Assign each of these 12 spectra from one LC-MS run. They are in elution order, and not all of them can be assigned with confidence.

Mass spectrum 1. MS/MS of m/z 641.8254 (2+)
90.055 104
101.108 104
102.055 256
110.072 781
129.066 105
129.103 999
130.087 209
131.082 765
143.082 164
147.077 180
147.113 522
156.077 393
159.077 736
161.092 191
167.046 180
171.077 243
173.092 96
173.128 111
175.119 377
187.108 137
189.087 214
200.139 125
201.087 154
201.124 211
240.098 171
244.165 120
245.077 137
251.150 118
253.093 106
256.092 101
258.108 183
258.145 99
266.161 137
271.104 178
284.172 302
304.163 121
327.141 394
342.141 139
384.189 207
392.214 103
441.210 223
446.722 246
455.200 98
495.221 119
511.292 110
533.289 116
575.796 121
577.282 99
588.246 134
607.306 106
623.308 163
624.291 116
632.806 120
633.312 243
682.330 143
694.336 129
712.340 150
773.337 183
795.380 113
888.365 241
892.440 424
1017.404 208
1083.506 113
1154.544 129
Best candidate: KAEELAK[Carboxymethyl]QHGN (prob. 70%)
Peaks accounted for: 101.108 is a1+ | 102.055 is E immonium | 110.072 is H immonium | 200.139 is b2+ | 327.141 is y3+ | 455.200 is y4+ | 575.796 is b10++ | 633.312 is precursor-NH3++ | 712.340 is y6+ | 1083.506 is y9+ | 1154.544 is y10+

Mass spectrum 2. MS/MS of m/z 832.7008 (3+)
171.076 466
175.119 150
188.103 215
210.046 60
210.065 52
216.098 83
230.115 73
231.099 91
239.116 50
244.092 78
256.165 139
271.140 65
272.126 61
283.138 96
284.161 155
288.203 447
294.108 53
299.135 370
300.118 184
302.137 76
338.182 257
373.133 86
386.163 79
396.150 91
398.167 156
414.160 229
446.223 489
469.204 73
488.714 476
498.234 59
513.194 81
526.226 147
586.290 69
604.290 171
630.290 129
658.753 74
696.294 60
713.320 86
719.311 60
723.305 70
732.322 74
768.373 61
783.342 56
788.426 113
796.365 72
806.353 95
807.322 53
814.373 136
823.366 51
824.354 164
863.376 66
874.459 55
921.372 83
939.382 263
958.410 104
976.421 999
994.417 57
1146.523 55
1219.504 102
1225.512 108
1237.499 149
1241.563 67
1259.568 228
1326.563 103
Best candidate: GGP[Oxidation]GEPGQDGAP[Oxidation]GQP[Oxidation]GLP[Oxidation]GSDGTP[Oxidation]GEK (prob. 35%)
Peaks accounted for: 171.076 is internal GP[Oxidation] | 216.098 is internal QD-CO | 244.092 is internal QD | 272.126 is internal GTP[Oxidation] | 283.138 is internal PGQ | 284.161 is internal P[Oxidation]GL | 299.135 is internal P[Oxidation]GQ | 300.118 is internal P[Oxidation]GE | 373.133 is internal P[Oxidation]GSD | 386.163 is a5+ | 396.150 is b5-H2O+ | 398.167 is internal PGQD | 414.160 is b5+ | 446.223 is y4+ | 469.204 is internal P[Oxidation]GQP[Oxidation]G | 488.714 is y10++ | 526.226 is internal PGQDGA | 586.290 is y6-H2O+ | 604.290 is y6+ | 630.290 is y13++ | 696.294 is b8+ | 719.311 is y7+ | 806.353 is y8+ | 863.376 is y9+ | 921.372 is b11-H2O+ | 939.382 is b11+ | 958.410 is y10-H2O+ | 976.421 is y10+ | 1146.523 is y12+ | 1219.504 is b14-H2O+ | 1237.499 is b14+ | 1241.563 is y13-H2O+ | 1259.568 is y13+

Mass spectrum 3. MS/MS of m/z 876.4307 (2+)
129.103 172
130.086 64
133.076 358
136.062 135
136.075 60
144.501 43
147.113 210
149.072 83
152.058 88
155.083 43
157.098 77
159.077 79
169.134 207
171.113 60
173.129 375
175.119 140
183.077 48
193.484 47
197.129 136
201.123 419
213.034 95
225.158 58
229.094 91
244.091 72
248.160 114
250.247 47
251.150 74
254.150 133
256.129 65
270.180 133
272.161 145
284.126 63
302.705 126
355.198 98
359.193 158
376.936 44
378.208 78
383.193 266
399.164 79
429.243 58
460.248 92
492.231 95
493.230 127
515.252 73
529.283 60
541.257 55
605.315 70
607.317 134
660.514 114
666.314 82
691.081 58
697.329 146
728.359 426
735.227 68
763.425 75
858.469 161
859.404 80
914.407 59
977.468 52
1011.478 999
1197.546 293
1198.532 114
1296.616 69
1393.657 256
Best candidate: TVASPVGEPGEP[Oxidation]GEQGPK (prob. 70%)
Peaks accounted for: 129.103 is y1-H2O+ | 130.086 is y1-NH3+ | 147.113 is y1+ | 155.083 is internal PG | 157.098 is internal VG | 159.077 is internal AS | 169.134 is internal PV-CO | 171.113 is internal VA | 173.129 is a2+ | 197.129 is internal PV | 201.123 is b2+ | 254.150 is b3-H2O+ | 256.129 is internal ASP | 272.161 is b3+ | 284.126 is internal GEP | 355.198 is internal VASP | 359.193 is b4+ | 383.193 is internal PVGE | 429.243 is y4+ | 541.257 is y5-NH3+ | 697.329 is y14++ | 728.359 is y7+ | 914.407 is y9+ | 1011.478 is y10+ | 1197.546 is y12+ | 1296.616 is y13+ | 1393.657 is y14+

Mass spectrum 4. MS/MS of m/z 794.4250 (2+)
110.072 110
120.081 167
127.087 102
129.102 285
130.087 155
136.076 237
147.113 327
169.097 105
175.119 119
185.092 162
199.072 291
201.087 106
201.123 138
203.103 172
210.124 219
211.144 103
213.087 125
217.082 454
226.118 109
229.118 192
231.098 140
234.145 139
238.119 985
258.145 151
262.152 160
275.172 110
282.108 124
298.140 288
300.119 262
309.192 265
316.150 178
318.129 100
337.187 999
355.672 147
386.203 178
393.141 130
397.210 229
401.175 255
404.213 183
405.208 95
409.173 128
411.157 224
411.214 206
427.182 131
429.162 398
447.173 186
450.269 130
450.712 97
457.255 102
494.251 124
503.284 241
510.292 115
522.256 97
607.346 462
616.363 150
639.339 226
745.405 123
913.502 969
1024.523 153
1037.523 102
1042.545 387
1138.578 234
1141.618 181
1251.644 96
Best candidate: KTSEVEPAEIVEQK as its M+1 isotope (prob. 99%)
PTMs: none; Chemical formula: C68H115N17O26; Backbone bonds with an ion: 10 of 13
Peaks accounted for: 129.102 is y1-H2O+ | 130.087 is y1-NH3+ | 147.113 is y1+ | 258.145 is y2-NH3+ | 275.172 is y2+ | 298.140 is internal EPA | 300.119 is internal TSE-H2O | 316.150 is internal SEV | 318.129 is internal TSE | 386.203 is b7++ | 397.210 is internal VEPA | 404.213 is y3+ | 427.182 is internal EPAE | 457.255 is y8++ | 503.284 is y4+ | 510.292 is internal PAEIV | 616.363 is y5+ | 639.339 is internal PAEIVE | 745.405 is y6+ | 913.502 is y8+ | 1042.545 is y9+ | 1141.618 is y10+

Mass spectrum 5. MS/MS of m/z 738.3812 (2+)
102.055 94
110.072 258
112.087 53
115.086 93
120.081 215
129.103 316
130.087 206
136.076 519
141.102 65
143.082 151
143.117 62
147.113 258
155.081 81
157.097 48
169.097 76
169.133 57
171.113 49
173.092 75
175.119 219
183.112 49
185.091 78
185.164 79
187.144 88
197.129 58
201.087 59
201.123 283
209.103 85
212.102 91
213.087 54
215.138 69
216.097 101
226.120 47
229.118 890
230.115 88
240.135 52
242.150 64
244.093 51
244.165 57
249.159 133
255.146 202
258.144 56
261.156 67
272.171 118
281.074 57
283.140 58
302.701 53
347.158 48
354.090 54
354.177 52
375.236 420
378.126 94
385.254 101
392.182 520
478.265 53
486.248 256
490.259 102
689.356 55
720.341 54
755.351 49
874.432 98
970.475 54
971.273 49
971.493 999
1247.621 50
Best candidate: VEYIPGGAAQN[Deamidated]SLR (prob. 98%)
PTMs: deamidation on N11; Chemical formula: C64H102N18O22; Backbone bonds with an ion: 8 of 13
Peaks accounted for: 102.055 is E immonium | 112.087 is R-NH3 immonium | 115.086 is internal AA-CO | 136.076 is Y immonium | 143.082 is internal AA | 155.081 is internal PG | 175.119 is y1+ | 201.123 is a2+ | 212.102 is internal PGG | 216.097 is internal QN[Deamidated]-CO | 229.118 is b2+ | 244.093 is internal QN[Deamidated] | 283.140 is internal PGGA | 354.177 is internal PGGAA | 375.236 is y3+ | 392.182 is b3+ | 486.248 is y10++ | 490.259 is y4+ | 689.356 is y6+ | 874.432 is y9+ | 971.493 is y10+ | 1247.621 is y12+

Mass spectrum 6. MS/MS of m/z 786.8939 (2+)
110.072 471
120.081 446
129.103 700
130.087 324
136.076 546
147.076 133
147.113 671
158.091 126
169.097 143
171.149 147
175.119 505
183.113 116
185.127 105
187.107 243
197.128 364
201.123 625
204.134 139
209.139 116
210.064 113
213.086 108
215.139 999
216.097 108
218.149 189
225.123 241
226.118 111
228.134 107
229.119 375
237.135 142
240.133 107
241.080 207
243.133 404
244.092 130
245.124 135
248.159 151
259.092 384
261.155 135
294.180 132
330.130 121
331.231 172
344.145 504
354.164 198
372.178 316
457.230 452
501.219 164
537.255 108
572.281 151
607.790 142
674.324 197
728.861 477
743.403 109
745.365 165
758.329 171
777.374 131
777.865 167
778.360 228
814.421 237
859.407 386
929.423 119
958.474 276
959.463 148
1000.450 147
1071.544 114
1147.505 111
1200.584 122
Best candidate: EIEELVNAHDQFK as its M+1 isotope (prob. 99%)
PTMs: none; Chemical formula: C69H106N18O24; Backbone bonds with an ion: 9 of 12
Peaks accounted for: 110.072 is H immonium | 120.081 is F immonium | 129.103 is y1-H2O+ | 130.087 is y1-NH3+ | 147.113 is y1+ | 215.139 is a2+ | 225.123 is b2-H2O+ | 243.133 is b2+ | 294.180 is y2+ | 354.164 is b3-H2O+ | 372.178 is b3+ | 501.219 is b4+ | 674.324 is y5+ | 745.365 is y6+ | 777.374 is precursor-H2O++ | 777.865 is precursor-NH3++ | 778.360 is precursor-NH3++ isotope | 859.407 is y7+ | 958.474 is y8+ | 1071.544 is y9+ | 1200.584 is y10+

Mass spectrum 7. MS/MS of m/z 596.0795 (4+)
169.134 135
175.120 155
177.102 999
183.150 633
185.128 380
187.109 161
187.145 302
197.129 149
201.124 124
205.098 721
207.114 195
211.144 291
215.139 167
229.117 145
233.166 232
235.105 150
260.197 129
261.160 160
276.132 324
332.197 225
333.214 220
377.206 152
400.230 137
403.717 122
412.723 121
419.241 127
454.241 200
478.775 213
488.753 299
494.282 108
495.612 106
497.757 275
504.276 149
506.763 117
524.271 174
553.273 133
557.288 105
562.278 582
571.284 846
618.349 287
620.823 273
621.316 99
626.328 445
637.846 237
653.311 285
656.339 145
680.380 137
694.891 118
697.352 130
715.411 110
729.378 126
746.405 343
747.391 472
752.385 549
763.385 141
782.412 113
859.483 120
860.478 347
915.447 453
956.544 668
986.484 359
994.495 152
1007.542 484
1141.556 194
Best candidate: RSHLSVGSTSEVALPITQQELK as its M+1 isotope (prob. 98%)
PTMs: none; Chemical formula: C102H174N30O35; Backbone bonds with an ion: 11 of 21
Peaks accounted for: 260.197 is y2+ | 403.717 is b8-H2O++ | 412.723 is b8++ | 454.241 is b9-H2O++ | 478.775 is y8++ | 494.282 is b4+ | 497.757 is b10-H2O++ | 506.763 is b10++ | 562.278 is b11-H2O++ | 571.284 is b11++ | 620.823 is b12++ | 656.339 is b13++ | 680.380 is b6+ | 697.352 is internal PITQQE | 729.378 is y6-NH3+ | 746.405 is y6+ | 859.483 is y7+ | 956.544 is y8+ | 1141.556 is b11+

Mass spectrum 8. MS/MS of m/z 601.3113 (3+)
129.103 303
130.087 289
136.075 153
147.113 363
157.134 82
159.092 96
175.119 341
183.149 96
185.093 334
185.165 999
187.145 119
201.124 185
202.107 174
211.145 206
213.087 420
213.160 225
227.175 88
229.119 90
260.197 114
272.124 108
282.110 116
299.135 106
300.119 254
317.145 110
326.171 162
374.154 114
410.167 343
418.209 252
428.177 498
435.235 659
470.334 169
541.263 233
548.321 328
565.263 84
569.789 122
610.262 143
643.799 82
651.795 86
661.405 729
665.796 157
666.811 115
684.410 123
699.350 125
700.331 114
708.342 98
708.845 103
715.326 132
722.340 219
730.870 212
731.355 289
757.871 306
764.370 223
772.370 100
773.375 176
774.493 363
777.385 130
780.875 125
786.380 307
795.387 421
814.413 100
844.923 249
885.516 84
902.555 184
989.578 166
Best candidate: LVETLC[Carbamidomethyl]AEHQIPLIK with a calcium ion in place of two protons (+37.947 Da); the site is not settled (prob. 90%)
Peaks accounted for: 129.103 is y1-H2O+ | 130.087 is y1-NH3+ | 147.113 is y1+ | 185.165 is a2+ | 187.145 is y3++ | 213.160 is b2+ | 260.197 is y2+ | 470.334 is y4+ | 610.262 is b10++ | 666.811 is b11++ | 715.326 is b12++ | 730.870 is y12++ | 786.380 is y13-H2O++ | 795.387 is y13++ | 844.923 is y14++

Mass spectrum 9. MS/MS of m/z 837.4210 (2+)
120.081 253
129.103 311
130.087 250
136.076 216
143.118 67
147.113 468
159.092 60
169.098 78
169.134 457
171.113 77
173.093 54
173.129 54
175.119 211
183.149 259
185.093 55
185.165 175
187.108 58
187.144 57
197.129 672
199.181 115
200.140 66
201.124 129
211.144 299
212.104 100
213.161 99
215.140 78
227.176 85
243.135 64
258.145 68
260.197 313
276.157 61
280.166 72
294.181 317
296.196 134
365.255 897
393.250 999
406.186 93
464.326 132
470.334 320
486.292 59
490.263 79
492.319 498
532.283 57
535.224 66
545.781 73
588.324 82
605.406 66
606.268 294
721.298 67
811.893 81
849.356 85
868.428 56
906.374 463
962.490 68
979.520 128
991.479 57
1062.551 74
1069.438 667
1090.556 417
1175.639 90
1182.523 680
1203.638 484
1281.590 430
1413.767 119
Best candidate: [Delta:H(2)C(2)]-LGPVVIYGQDAEC[Carbamidomethyl]AR (prob. 90%)
PTMs: an acetaldehyde adduct on the N-terminus and carbamidomethylation on C13; Backbone bonds with an ion: 11 of 14
Peaks accounted for: 136.076 is Y immonium | 169.134 is a2+ | 175.119 is y1+ | 185.165 is internal VI-CO | 197.129 is b2+ | 213.161 is internal VI | 294.181 is b3+ | 296.196 is internal PVV | 365.255 is a4+ | 393.250 is b4+ | 406.186 is y3+ | 464.326 is a5+ | 492.319 is b5+ | 605.406 is b6+ | 606.268 is y5+ | 721.298 is y6+ | 849.356 is y7+ | 906.374 is y8+ | 1069.438 is y9+ | 1182.523 is y10+ | 1281.590 is y11+

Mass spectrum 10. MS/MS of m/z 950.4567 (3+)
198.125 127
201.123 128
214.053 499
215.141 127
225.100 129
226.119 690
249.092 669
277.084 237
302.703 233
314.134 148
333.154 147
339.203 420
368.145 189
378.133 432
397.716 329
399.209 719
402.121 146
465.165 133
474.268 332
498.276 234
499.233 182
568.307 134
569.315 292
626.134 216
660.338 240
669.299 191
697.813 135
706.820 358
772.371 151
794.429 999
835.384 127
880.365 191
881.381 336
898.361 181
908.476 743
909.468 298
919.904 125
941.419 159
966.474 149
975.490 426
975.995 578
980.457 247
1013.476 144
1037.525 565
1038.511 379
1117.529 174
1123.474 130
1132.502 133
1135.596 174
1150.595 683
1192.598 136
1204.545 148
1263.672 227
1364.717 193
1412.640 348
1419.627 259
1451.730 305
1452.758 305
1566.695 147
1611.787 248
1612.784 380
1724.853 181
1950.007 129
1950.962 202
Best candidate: TM[Oxidation]ESTFGQPQLC[Carbamidomethyl]STLLENPQAVSHR as its M+2 isotope (prob. 99%)
PTMs: oxidation on M2 and carbamidomethylation on C12; Chemical formula: C119H191N35O42S2; Backbone bonds with an ion: 15 of 24
Peaks accounted for: 198.125 is internal QP-CO | 215.141 is internal TL | 225.100 is internal SH | 226.119 is internal QP | 249.092 is b2+ | 277.084 is internal M[Oxidation]E | 314.134 is b3-CH4SO+ | 333.154 is internal FGQ | 339.203 is internal PQL | 378.133 is b3+ | 397.716 is y7++ | 399.209 is y3+ | 465.165 is b4+ | 498.276 is y4+ | 499.233 is internal PQLC[Carbamidomethyl] | 569.315 is y5+ | 794.429 is y7+ | 880.365 is b8-H2O+ | 898.361 is b8+ | 908.476 is y8+ | 966.474 is y17-H2O++ | 975.490 is y17++ | 975.995 is y17++ isotope | 1037.525 is y9+ | 1123.474 is b10+ | 1150.595 is y10+ | 1263.672 is y11+ | 1364.717 is y12+ | 1419.627 is b13-CH4SO+ | 1611.787 is y14+ | 1612.784 is y14+ isotope | 1724.853 is y15+ | 1950.007 is y17+

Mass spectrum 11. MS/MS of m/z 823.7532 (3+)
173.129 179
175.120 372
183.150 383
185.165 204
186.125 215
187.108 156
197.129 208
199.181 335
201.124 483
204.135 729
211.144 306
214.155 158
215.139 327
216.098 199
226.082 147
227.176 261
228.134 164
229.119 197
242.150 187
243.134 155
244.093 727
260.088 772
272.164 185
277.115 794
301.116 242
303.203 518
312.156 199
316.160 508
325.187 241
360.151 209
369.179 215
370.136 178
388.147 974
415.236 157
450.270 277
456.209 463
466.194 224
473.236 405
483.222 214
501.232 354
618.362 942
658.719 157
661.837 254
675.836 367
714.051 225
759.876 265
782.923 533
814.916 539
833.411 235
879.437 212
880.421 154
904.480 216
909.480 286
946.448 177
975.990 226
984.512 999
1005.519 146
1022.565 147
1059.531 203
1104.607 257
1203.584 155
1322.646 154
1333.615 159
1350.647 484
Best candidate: SGDQLPLNQQNHNLSGFPAFVGK as its M+1 isotope (prob. 90%)
PTMs: none; Chemical formula: C109H166N32O34; Backbone bonds with an ion: 10 of 22
Peaks accounted for: 186.125 is y2-H2O+ | 187.108 is y2-NH3+ | 204.135 is y2+ | 260.088 is b3+ | 301.116 is internal GDQ | 303.203 is y3+ | 325.187 is internal PLN | 360.151 is a4+ | 370.136 is b4-H2O+ | 388.147 is b4+ | 415.236 is internal PAFV | 450.270 is y4+ | 473.236 is a5+ | 483.222 is b5-H2O+ | 501.232 is b5+ | 618.362 is y6+ | 879.437 is y16++ | 909.480 is y9+ | 975.990 is y18-NH3++ | 984.512 is y18++ | 1022.565 is y10+

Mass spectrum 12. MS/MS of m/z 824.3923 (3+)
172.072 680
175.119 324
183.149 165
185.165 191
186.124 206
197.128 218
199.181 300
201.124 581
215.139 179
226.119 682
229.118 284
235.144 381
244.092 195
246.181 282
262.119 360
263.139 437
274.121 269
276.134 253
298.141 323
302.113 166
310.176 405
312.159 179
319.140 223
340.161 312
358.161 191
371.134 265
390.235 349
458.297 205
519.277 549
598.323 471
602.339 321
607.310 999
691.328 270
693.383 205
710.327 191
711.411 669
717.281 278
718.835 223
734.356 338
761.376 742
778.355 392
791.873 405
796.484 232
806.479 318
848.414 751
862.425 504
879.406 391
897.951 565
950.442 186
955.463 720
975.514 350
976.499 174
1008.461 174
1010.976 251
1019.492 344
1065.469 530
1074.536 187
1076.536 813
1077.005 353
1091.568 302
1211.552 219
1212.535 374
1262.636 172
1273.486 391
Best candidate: GNFNQDVIDRVFGETSGDEGSVK as its M+1 isotope (prob. 95%)
PTMs: none; Chemical formula: C104H160N30O40; Backbone bonds with an ion: 16 of 22
Peaks accounted for: 172.072 is b2+ | 246.181 is y2+ | 302.113 is b3-NH3+ | 319.140 is b3+ | 390.235 is y4+ | 519.277 is y5+ | 691.328 is y7+ | 734.356 is y14++ | 778.355 is y8+ | 791.873 is y15++ | 848.414 is y16++ | 879.406 is y9+ | 897.951 is y17++ | 955.463 is y18++ | 1010.976 is y19-NH3++ | 1019.492 is y19++ | 1065.469 is y11+ | 1212.535 is y12+

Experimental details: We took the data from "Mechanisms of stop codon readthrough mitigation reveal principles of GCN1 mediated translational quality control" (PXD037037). The study covers Caenorhabditis elegans and Homo sapiens. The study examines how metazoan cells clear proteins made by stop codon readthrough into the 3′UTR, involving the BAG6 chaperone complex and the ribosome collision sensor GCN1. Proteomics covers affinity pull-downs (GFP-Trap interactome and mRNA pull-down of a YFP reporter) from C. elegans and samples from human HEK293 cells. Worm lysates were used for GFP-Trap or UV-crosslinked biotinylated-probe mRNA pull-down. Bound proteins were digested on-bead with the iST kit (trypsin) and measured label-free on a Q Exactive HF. The protease used was trypsin. MS instrument: Q Exactive HF | fragmentation: HCD.